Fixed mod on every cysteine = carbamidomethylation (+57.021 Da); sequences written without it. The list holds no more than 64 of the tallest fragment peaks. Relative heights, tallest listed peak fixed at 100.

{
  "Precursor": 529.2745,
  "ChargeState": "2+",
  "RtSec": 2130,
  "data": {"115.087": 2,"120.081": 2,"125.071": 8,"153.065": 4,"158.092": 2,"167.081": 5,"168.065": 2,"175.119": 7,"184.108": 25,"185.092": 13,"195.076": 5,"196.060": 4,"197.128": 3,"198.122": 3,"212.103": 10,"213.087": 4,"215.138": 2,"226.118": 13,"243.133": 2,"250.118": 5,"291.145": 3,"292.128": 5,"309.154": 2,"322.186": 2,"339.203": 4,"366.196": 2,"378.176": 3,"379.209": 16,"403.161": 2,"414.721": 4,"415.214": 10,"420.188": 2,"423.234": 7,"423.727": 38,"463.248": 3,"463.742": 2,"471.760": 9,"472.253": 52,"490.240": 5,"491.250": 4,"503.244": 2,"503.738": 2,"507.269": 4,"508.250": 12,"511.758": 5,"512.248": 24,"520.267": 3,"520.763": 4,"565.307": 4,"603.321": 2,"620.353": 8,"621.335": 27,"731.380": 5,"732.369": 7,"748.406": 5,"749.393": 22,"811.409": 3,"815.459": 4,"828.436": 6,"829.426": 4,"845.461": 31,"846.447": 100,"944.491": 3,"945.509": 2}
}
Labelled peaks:
- 120.081: imm F
- 158.092: y1-NH3
- 175.119: y1
- 184.108: a2
- 195.076: b2-NH3
- 198.122: int PQ-CO
- 212.103: b2
- 215.138: int LQ[+0.9840]-CO
- 226.118: int PQ
- 243.133: int LQ[+0.9840]
- 291.145: b3-H2O
- 292.128: b3-NH3
- 309.154: b3
- 322.186: y2
- 339.203: int PQL
- 379.209: y3
- 415.214: y7-NH3^2
- 420.188: b4-NH3
- 423.727: y7^2
- 463.742: y8-NH3^2
- 472.253: y8^2
- 490.240: y4-H2O
- 508.250: y4
- 520.267: precursor-H2O^2
- 520.763: precursor-NH3^2
- 621.335: y5
- 732.369: y6-NH3
- 749.393: y6
- 829.426: y7-NH3
- 846.447: y7
Match: NPPQLQ[+0.9840]GFR
Certainty: 0.90
Not ruled out: NPPQ[+0.9840]LQGFR 0.05
PTMs: deamidation on Q6
Calculated monoisotopic mass: 1056.5352 Da
Share of listed intensity explained: 67%
Bond coverage: 8 of 8
From protein: Signal transducer and activator of transcription 2 (STAT2, P52630)

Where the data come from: Derived from Homo sapiens. Protease for the digest: trypsin. Fragmentation used: HCD.